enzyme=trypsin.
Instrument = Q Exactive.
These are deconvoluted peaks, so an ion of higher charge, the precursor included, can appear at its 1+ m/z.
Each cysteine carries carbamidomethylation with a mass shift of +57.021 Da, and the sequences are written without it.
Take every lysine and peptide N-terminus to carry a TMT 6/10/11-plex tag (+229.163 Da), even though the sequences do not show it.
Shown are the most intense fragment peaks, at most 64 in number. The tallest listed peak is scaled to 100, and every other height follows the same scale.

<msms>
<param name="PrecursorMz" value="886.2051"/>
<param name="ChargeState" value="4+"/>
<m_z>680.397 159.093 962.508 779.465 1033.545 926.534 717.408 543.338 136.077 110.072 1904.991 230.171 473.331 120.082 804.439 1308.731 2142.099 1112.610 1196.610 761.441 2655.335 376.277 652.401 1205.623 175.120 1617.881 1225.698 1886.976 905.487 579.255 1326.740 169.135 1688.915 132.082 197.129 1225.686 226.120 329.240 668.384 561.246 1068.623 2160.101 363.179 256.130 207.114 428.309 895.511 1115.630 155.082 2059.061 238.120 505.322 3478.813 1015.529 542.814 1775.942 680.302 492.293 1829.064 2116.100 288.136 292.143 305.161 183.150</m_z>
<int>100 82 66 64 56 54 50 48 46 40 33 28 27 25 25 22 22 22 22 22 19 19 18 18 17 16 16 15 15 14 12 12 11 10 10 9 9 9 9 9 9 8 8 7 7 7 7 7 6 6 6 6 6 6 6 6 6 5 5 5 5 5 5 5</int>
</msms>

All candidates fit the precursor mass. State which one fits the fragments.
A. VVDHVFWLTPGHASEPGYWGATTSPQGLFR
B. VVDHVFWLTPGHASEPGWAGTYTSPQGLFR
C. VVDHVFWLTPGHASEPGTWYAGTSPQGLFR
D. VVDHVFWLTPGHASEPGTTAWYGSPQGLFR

Which one? C, VVDHVFWLTPGHASEPGTWYAGTSPQGLFR.

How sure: 99%
Assignments:
y(1)	175.120
y(4)	492.293
y(6)	717.408
y(7)	804.439
y(8)	905.487
y(9)	962.508
y(10)	1033.545
y(11)	1196.610
b(1)	329.240
b(2)	428.309
b(3)	543.338
b(4)	680.397
b(5)	779.465
b(6)	926.534
b(7)	1112.610
b(8)	1225.698
b(9)	1326.740
b(12)	1617.881
b(13)	1688.915
b(14)	1775.942
b(15)	1904.991
b(17)	2059.061
b(18)	2160.101
y(2)-NH3	305.161
y(10)-H2O	1015.529
b(9)-H2O	1308.731
b(15)-H2O	1886.976
b(18)-H2O	2142.099
a(4)	652.401
internal PG	155.082
internal PQ	226.120
internal TPG-H2O	238.120
internal TPG	256.130
internal TW	288.136
internal PGH	292.143
internal PGHA	363.179
internal PGHASE	579.255
imm(H)	110.072
imm(F)	120.082
imm(Y)	136.077
imm(W)	159.093
whole tag	230.171